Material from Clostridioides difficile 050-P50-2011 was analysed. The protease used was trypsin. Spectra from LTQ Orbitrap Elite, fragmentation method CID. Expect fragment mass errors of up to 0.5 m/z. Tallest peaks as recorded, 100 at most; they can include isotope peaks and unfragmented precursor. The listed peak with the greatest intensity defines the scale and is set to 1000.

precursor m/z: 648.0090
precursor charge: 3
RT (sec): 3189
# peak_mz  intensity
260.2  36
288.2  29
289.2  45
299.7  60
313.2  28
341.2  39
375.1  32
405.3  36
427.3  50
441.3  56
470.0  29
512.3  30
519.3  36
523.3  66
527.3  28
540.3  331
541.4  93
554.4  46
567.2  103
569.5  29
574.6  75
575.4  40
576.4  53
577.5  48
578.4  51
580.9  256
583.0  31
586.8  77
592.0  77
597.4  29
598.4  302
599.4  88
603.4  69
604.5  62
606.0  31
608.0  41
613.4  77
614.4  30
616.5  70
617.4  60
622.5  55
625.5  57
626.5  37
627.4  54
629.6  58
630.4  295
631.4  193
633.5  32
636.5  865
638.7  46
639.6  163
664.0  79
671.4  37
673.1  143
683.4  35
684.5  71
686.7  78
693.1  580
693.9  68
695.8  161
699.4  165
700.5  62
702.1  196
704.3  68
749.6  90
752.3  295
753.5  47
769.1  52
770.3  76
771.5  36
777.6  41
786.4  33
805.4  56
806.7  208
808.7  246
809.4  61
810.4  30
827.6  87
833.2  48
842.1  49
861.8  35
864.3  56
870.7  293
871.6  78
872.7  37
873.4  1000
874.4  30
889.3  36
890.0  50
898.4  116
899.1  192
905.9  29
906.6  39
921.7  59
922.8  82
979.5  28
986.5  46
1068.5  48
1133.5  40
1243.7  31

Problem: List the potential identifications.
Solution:
1) IAQNLSE(me)TDEQTPLQIK: good, 90%

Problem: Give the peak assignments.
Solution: y2 at 260.2; y5 at 598.4; y6 at 699.4; y7 at 827.6; y12++ at 702.1; b3 at 313.2; b5 at 540.3; b6 at 627.4; b7 at 770.3; b9 at 986.5; b11 at 1243.7; b12++ at 673.1; b16++ at 898.4; y12-H2O++ at 693.1; y13-H2O++ at 749.6; y14-H2O++ at 806.7; y15-H2O++ at 870.7; b7-H2O at 752.3; b5 13C at 541.4; y5 13C at 599.4; y6 13C at 700.5; b7 13C at 771.5